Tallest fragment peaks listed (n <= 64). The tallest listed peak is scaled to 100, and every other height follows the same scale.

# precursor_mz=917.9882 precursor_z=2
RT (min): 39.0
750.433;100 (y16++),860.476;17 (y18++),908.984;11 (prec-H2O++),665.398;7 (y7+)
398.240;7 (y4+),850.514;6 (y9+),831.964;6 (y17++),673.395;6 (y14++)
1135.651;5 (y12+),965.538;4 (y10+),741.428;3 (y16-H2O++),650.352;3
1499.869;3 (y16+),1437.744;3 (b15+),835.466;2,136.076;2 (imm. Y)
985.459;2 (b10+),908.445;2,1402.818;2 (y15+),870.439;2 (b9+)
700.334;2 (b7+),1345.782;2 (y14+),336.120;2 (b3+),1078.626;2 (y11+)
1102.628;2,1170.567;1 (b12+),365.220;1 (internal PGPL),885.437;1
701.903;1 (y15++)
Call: DGYPGPLGLDGKPGLPGPK
Est. probability: 99%
Could also be: -
PTMs: none; Elemental formula: C84H131N21O25; Precursor error: -0.4 ppm; Share of listed intensity explained: 95%; Cleavages seen: 11 of 18; Measured neutral mass: 1833.962 Da; Order not shown by the fragments: P6-L7, G11-K12, P13-L15, P16-K19

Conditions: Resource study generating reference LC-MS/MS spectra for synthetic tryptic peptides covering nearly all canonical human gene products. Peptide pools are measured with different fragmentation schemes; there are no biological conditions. Conditions of this sample: run type: standard. Fragmentation mode: HCD. The peptides are synthetic standards.